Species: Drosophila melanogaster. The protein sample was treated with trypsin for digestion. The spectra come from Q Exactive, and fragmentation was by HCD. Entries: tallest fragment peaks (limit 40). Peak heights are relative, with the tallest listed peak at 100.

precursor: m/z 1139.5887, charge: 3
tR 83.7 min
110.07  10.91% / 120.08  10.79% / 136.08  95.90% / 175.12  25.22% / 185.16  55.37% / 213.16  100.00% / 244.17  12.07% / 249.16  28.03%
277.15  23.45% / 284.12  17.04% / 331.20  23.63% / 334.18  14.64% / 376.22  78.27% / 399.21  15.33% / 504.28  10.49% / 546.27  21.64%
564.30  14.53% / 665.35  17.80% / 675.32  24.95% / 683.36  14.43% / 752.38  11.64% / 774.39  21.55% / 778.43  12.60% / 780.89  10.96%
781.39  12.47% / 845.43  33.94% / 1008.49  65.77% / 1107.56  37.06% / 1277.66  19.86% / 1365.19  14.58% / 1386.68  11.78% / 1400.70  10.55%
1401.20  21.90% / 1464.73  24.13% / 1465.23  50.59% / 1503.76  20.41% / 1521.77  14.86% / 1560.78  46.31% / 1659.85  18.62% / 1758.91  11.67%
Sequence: VLYLGAASGTTVSHVSDVVGPEGLVYAVEFSHR [confident, 99%]
Chemical formula: C154H238N40O48
Calculated monoisotopic mass: 3415.7412 Da
Explained intensity: 88%
Bond coverage: 18 of 32
Source protein: rRNA 2'-O-methyltransferase fibrillarin (Fib, Q9W1V3)
Protein positions: 188-220
Measured neutral mass: 3415.744 Da
Order not fixed by the main ion series: V1-L2, G5-A6, S8-D17, P21-E22, G23-L24, S31-H32
Marked peaks: 110.07 H immonium, 120.08 F immonium, 136.08 Y immonium, 175.12 y1, 185.16 a2, 213.16 b2, 249.16 LY-CO internal, 277.15 LY internal, 284.12 GPE internal, 334.18 YLG internal, 376.22 b3, 399.21 y3, 546.27 y4, 675.32 y5, 752.38 y13 2+, 774.39 y6, 780.89 y14 2+, 781.39 y14 2+ isotope, 845.43 y7, 1008.49 y8, 1107.56 y9, 1277.66 y11, 1365.19 y26 2+, 1400.70 y27 2+, 1401.20 y27 2+ isotope, 1464.73 y29 2+, 1465.23 y29 2+ isotope, 1503.76 y13, 1560.78 y14, 1659.85 y15, 1758.91 y16